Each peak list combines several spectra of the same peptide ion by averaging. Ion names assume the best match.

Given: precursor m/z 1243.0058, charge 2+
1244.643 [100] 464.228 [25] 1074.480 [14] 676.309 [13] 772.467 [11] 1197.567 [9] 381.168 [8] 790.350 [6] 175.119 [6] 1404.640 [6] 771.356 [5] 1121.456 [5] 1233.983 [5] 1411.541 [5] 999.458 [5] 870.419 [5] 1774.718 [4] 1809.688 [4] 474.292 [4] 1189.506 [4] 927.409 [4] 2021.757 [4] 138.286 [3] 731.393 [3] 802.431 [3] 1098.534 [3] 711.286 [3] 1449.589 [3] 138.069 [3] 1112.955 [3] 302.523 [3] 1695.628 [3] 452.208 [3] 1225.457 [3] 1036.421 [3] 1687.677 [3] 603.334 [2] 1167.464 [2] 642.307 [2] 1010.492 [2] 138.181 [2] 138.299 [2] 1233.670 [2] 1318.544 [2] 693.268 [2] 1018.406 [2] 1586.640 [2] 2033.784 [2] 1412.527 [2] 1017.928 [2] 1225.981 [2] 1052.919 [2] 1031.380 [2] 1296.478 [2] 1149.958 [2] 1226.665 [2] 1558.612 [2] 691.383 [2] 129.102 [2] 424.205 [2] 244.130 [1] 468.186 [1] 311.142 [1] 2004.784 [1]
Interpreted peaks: 175.119: y1 +R; 464.228: y4 +GTM; 676.309: y6 +PD; 790.350: y7 +N; 927.409: y8 +H; 1074.480: y9 +F; 1189.506: y10 +D; 1318.544: y11 +E; 1449.589: y12 +M; 1586.640: y13 +H; 1687.677: y14 +T; 1774.718: y15 +S; 2033.784: y18 +GSD; 1052.919: y19²⁺ +A; 1121.456: y20²⁺ +H; 1149.958: y21²⁺ +G; 381.168: b3 +WGH; 452.208: b4 +A; 711.286: b7 +GSD; 1036.421: b10 +STH; 1167.464: b11 +M; 1296.478: b12 +E; 1411.541: b13 +D; 1558.612: b14 +F; 1695.628: b15 +H; 1809.688: b16 +N; 2021.757: b18 +PD; 1112.955: y20-NH3²⁺; 693.268: b7-H2O; 1018.406: b10-H2O; 2004.784: b18-NH3; 1031.380: b19-NH3²⁺; 424.205: a4; 1233.983: precursor-H2O²⁺; 1412.527: b13 13C
Interpretation: WGHAGSDSTHMEDFHNPDGTMR
Match probability: 0.99
Next best: nothing close
Bonds covered: 16 of 21

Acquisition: The sample comes from Escherichia coli. Fragmentation mode: HCD.